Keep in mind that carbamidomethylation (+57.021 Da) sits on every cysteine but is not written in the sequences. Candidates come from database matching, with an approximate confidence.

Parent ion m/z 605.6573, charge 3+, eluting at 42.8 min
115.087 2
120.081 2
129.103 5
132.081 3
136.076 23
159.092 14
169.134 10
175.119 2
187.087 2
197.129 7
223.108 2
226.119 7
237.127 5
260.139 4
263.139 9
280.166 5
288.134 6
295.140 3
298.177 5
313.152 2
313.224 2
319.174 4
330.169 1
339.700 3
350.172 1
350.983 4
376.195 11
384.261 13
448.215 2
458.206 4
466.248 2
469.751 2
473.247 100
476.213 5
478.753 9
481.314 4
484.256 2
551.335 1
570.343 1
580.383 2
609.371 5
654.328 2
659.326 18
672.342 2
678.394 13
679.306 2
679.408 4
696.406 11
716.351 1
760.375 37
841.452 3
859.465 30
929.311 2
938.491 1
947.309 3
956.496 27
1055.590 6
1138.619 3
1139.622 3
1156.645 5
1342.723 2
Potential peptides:
1. KLAAPQSYPVTWPGSGR 99%
Chemical formula: C83H127N23O23
Monoisotopic mass: 1813.9475 Da
Source protein: Protein FAM163A (FAM163A, Q96GL9)
Position in protein: 138-154
Neutral mass: 1813.950 Da
Fragment matches:
115.087 2 ?
120.081 2 ?
129.103 5 ?
132.081 3 ?
136.076 23 imm. Y
159.092 14 imm. W
169.134 10 int PV-28
175.119 2 y1
187.087 2 ?
197.129 7 int PV
223.108 2 ?
226.119 7 int PQ
237.127 5 y5(2+)
260.139 4 int TW-28
263.139 9 ?
280.166 5 int PVT-18
288.134 6 int TW
295.140 3 int PQS-18
298.177 5 int PVT
313.152 2 int PQS
313.224 2 b3
319.174 4 y3
330.169 1 y6(2+)
339.700 3 b7-18(2+)
350.172 1 ?
350.983 4 ?
376.195 11 y4
384.261 13 b4
448.215 2 ?
458.206 4 ?
466.248 2 ?
469.751 2 ?
473.247 100 y5
476.213 5 int PQSY
478.753 9 y9(2+)
481.314 4 b5
484.256 2 int PVTW
551.335 1 ?
570.343 1 ?
580.383 2 ?
609.371 5 b6
654.328 2 ?
659.326 18 y6
672.342 2 ?
678.394 13 b7-18
679.306 2 ?
679.408 4 ?
696.406 11 b7
716.351 1 y13(2+)
760.375 37 y7
841.452 3 b8-18
859.465 30 b8
929.311 2 ?
938.491 1 ?
947.309 3 ?
956.496 27 y9
1055.590 6 b10
1138.619 3 b11-18
1139.622 3 b11-18 isotope
1156.645 5 b11
1342.723 2 b12

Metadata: The sample derives from Homo sapiens. MS/MS fragmentation: HCD.